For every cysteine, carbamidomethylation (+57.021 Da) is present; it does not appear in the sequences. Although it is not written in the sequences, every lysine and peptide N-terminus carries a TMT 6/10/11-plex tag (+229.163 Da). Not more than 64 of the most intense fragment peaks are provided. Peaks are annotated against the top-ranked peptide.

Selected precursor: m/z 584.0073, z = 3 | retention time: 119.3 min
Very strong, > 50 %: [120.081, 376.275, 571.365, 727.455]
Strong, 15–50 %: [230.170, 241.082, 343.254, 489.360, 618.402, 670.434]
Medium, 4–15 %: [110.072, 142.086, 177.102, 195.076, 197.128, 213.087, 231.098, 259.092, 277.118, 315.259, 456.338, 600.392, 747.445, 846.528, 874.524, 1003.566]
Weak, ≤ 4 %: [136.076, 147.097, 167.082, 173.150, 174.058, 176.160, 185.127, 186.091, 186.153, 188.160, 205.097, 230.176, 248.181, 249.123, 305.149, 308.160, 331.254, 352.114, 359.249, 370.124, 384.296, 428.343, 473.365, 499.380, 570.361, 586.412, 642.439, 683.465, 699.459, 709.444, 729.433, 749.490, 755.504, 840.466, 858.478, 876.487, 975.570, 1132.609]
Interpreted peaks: 120.081 imm F, 571.365 b3, 727.455 b5, 376.275 y1, 489.360 y2, 230.170 cleaved tag, 343.254 b1, 670.434 b4, 241.082 internal EE-H2O, 618.402 y3, 874.524 b6, 846.528 a6, 315.259 a1, 747.445 y4, 456.338 b2, 177.102 internal GF-CO, 259.092 internal EE, 1003.566 b7, 600.392 y3-H2O, 231.098 internal EE-CO, 277.118 internal FE, 642.439 a4, 858.478 y5-H2O, 729.433 y4-H2O, 205.097 internal GF, 249.123 internal FE-CO, 876.487 y5, 359.249 y1-NH3, 975.570 a7, 1132.609 b8, 428.343 a2, 709.444 b5-H2O, 699.459 a5
ID: ILDVGFEEELK
Confidence: almost certain, 99%
PTMs: only the fixed ones
Calculated monoisotopic mass: 1748.9966 Da
Error: +2.0 ppm
Share of listed intensity explained: 89%
Bond coverage: 10 of 10
Species: Homo sapiens
Measured neutral mass: 1749.000 Da

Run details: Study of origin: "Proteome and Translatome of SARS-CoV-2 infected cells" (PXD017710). Sampled organism(s): Homo sapiens. Sample conditions: run type: fraction series; material: cells; fraction: 3. Proteolytic enzyme: trypsin. Acquisition: HCD on Q Exactive HF.